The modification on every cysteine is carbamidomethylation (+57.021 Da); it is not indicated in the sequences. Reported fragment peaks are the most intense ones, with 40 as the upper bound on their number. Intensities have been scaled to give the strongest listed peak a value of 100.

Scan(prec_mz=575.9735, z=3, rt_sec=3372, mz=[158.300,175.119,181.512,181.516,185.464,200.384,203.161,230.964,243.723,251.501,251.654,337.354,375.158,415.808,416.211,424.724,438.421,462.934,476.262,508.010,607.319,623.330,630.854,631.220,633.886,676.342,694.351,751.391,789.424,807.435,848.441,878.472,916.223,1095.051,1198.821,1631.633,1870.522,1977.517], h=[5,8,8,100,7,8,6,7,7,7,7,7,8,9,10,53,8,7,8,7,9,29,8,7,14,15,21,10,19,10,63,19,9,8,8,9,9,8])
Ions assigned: [(175.119, "y_1"), (416.211, "y_7-NH3 2+"), (424.724, "y_7 2+"), (476.262, "y_4"), (607.319, "b_5"), (623.330, "y_5"), (676.342, "b_6-H2O"), (694.351, "b_6"), (751.391, "y_6"), (789.424, "b_7-H2O"), (807.435, "b_7"), (848.441, "y_7"), (878.472, "b_8")]
Sequence: HLLQDSIAPQFGPFR [0.99]
Formula: C80H120N22O21 | Mass error: -0.7 ppm | Share of listed intensity explained: 49% | Cleavages seen: 8 of 14 | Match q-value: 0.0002 | Taxon: Chlamydomonas reinhardtii | Measured neutral mass: 1724.899 Da | Residues whose order the peaks leave open: H1-D5, G12-F14

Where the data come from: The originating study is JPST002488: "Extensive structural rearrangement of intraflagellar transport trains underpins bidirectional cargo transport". Organism of origin: Chlamydomonas reinhardtii. Deciliated cilia cross-linked in situ with 1 mM DSSO, acetone precipitated, reduced, alkylated, digested with trypsin/LysC, C18 desalted, fractionated by Superdex 30 size exclusion chromatography; Orbitrap Eclipse LC-MS with FAIMS at several compensation voltages. Experimental condition: strain: CC-4422 (dhc1b-3, mt+); genotype: dhc1b-3 temperature-sensitive dynein-2 heavy chain mutant; material: cilia; treatment: 34 °C for 10 hours, in situ DSSO cross-linking; medium: Tris-acetate-phosphate (TAP); extract: DSSO cross-linked peptides, size exclusion chromatography fraction; fraction: SEC C4. Cleaved with trypsin. The spectra were recorded on Orbitrap Eclipse.